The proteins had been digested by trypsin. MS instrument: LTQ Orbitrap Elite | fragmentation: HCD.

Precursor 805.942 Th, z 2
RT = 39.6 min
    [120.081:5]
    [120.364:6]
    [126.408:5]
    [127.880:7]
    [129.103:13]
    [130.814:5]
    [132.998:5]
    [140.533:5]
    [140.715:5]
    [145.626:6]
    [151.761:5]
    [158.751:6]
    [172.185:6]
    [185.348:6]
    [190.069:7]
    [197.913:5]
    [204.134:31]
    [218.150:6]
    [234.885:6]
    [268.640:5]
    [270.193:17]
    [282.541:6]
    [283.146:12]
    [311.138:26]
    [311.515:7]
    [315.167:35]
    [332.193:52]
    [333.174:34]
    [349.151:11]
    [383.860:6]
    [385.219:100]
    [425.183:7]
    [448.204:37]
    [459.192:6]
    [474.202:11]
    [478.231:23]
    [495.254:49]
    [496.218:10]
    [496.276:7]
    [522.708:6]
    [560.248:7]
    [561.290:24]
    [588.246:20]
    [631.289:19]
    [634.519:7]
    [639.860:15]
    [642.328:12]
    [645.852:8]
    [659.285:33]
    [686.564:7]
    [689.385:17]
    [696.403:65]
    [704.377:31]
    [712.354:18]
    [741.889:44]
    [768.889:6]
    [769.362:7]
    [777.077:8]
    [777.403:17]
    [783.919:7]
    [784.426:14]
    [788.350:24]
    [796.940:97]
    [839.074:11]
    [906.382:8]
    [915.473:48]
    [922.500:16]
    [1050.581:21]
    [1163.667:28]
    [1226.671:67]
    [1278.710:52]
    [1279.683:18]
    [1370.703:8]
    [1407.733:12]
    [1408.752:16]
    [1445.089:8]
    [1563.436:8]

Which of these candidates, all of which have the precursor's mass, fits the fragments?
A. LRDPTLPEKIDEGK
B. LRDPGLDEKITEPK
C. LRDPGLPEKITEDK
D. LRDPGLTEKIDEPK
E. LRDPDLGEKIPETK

A, LRDPTLPEKIDEGK.

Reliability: 99%
Ion assignments: [(129.103, "y1-H2O+"), (204.134, "y2+"), (270.193, "b2+"), (315.167, "y3-H2O+"), (333.174, "y3+"), (385.219, "b3+"), (448.204, "y4+"), (561.290, "y5+"), (639.860, "b11++"), (689.385, "y6+"), (696.403, "b6+"), (704.377, "b12++"), (712.354, "int. PEKIDE"), (796.940, "prec-H2O++"), (915.473, "y8+"), (922.500, "b8+"), (1050.581, "b9+"), (1163.667, "b10+"), (1226.671, "y11+"), (1278.710, "b11+"), (1407.733, "b12+")]